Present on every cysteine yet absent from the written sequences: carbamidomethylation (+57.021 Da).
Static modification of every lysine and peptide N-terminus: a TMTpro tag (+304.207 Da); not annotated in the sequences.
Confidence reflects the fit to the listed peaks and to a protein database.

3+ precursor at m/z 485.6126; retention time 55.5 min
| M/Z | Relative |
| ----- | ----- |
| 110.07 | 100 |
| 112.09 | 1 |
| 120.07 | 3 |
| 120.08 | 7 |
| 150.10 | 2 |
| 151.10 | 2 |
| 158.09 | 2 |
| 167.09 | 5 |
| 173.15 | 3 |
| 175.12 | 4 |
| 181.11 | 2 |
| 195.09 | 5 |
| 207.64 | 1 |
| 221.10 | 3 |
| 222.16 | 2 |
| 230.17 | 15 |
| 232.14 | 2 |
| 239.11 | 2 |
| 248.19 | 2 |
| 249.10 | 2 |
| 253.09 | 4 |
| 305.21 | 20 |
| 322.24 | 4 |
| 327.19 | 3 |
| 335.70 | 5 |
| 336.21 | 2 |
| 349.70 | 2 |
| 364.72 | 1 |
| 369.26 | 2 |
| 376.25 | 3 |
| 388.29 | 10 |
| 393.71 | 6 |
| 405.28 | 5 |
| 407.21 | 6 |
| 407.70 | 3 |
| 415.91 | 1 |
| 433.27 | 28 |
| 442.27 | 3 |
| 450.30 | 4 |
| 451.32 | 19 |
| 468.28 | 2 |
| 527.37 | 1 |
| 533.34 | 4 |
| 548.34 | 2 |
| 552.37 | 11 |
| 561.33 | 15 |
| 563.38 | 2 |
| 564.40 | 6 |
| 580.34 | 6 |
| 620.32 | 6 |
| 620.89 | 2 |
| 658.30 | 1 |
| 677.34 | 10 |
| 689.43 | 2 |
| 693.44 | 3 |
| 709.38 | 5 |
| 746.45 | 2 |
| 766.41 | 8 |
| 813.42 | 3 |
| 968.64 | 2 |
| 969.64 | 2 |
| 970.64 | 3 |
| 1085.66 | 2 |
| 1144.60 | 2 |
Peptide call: QFEGHTK
How sure: 0.99
PTMs: only the fixed ones
Elemental formula: C53[13C]14H105N13[15N]4O18
Intensity explained: 58%
Cleavages seen: 6 of 6
Source protein: U3 small nucleolar RNA-associated protein 15 homolog (UTP15, Q8TED0)
Order not fixed by the main ion series: none
Marked peaks:
110.07 → imm. H
120.08 → imm. F
167.09 → int GH-CO
195.09 → int GH
221.10 → int HT-H2O
239.11 → int HT
305.21 → tag ion
336.21 → y3-H2O^2
364.72 → y4-H2O^2
405.28 → a1
433.27 → b1
451.32 → y1
552.37 → y2
580.34 → b2
689.43 → y3
709.38 → b3
746.45 → y4
766.41 → b4

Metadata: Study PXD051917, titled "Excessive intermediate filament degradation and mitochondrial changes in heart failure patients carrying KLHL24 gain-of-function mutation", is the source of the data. Organism: Homo sapiens. Digest: trypsin. Tandem mass spectra were obtained on Orbitrap Exploris 480 by means of HCD fragmentation.